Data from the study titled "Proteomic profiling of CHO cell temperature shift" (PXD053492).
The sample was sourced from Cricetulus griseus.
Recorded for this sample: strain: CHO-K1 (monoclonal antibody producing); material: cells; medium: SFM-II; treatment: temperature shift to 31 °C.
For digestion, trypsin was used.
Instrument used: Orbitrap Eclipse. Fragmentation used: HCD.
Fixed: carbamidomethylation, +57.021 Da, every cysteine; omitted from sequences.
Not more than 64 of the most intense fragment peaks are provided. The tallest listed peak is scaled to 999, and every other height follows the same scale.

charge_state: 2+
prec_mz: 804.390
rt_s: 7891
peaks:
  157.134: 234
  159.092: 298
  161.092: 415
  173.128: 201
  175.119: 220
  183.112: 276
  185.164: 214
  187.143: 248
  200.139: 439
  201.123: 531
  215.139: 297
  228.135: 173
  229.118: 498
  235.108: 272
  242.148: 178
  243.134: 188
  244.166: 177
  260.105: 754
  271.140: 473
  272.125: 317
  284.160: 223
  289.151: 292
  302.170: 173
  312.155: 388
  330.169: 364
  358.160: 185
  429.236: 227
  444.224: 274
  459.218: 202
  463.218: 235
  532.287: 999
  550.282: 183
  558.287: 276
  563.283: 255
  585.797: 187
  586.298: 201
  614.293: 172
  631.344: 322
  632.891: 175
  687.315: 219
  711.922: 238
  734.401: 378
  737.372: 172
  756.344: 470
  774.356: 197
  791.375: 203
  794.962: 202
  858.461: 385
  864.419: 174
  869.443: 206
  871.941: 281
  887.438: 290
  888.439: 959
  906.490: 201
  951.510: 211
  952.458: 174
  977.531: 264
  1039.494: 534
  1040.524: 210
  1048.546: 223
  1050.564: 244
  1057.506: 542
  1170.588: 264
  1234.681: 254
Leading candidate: LSEVEESISTLMQAA
P(correct): 99%
Other possibilities: none
Theoretical neutral mass: 1606.7760 Da | Matched intensity: 32% | Cleavages seen: 9 of 14 | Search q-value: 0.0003 | Source protein: COMM domain-containing protein 1 (Commd1, G3HDR1) | Protein positions: 174-188 | Observed mass: 1606.765 Da
Peaks accounted for: 161.092 y2; 289.151 y3; 201.123 b2; 330.169 b3; 429.236 b4; 558.287 b5; 687.315 b6; 774.356 b7; 887.438 b8; 271.140 y3-H2O; 272.125 y3-NH3; 183.112 b2-H2O; 312.155 b3-H2O; 756.344 b7-H2O; 1057.506 b10-H2O; 1170.588 b11-H2O; 173.128 a2; 302.170 a3; 358.160 internal EVE
Looks chimeric with: SFVEVNEEGTEAAAATAAIIMMR (3+, m/z 804.40): 175.119 y1; 235.108 b2; 463.218 b4; 550.282 y4; 906.490 y8; 977.531 y9